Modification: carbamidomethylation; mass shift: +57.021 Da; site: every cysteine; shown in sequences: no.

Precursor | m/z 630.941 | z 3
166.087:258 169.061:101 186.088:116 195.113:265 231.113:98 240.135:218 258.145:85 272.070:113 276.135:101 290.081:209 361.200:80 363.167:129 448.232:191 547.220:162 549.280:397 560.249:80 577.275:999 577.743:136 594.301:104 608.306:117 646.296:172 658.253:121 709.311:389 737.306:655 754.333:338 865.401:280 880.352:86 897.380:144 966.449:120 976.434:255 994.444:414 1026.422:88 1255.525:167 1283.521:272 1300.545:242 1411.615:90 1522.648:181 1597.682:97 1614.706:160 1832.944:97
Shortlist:
1. RFGSECKECEKEGQF [0.99]
Modifications: only the fixed ones; Formula: C78H119N23O28S2; Calculated monoisotopic mass: 1889.8036 Da; Share of listed intensity explained: 78%; Bonds covered: 11 of 14; Measured neutral mass: 1889.801 Da; Stretches of unproven order: R1-G3, E12-G13
Marked peaks: [(166.087, "y1"), (186.088, "internal-GQ"), (240.135, "internal-KE-H2O"), (258.145, "internal-KE"), (272.070, "internal-EC-H2O"), (276.135, "y2-H2O"), (290.081, "internal-EC"), (361.200, "b3"), (448.232, "b4"), (547.220, "internal-ECKE"), (549.280, "a5"), (560.249, "b5-NH3"), (577.275, "b5"), (577.743, "b9 2+"), (608.306, "y5"), (709.311, "a6"), (737.306, "b6"), (865.401, "b7"), (880.352, "y7-NH3"), (897.380, "y7"), (966.449, "a8"), (976.434, "b8-H2O"), (994.444, "b8"), (1026.422, "y8"), (1255.525, "a10"), (1283.521, "b10"), (1411.615, "b11"), (1522.648, "b12-H2O"), (1597.682, "b13")]

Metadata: Sample origin: Caenorhabditis elegans. Experimental condition: strain: syp-4::ha(ie29); gfp::cosa-1(meIs8); genotype: HA-tagged SYP-4, GFP-tagged COSA-1; material: meiotic nuclei from germline; time: young adult (48 hours after L1); medium: peptone-enriched nematode growth medium with E. coli OP50; treatment: bait: anti-HA antibody (SYP-4::HA); extract: anti-HA immunoprecipitation, in-gel digestion. Digest: chymotrypsin.